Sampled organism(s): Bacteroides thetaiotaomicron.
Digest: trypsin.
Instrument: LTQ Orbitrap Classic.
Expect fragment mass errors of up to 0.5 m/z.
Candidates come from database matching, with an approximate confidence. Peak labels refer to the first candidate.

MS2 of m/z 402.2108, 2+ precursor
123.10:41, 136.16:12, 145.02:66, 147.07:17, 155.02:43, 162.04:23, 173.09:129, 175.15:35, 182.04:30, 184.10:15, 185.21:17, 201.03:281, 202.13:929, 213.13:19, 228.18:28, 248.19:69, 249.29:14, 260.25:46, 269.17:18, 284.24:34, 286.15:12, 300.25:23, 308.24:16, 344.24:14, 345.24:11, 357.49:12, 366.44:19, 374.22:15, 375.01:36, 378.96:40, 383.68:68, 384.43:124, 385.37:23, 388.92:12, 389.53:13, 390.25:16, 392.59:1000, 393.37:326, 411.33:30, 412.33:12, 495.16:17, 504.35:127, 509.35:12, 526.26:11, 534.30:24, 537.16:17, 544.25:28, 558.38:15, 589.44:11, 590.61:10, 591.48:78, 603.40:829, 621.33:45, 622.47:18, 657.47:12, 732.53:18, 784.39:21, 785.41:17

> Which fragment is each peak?
173.09 -> a2, 201.03 -> b2, 260.25 -> y2, 300.25 -> b3, 504.35 -> y4, 544.25 -> b5, 603.40 -> y5

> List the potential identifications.
- AEVDELK 99%

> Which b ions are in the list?
b2, b3 and b5.

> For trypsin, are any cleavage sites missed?
No missed cleavages.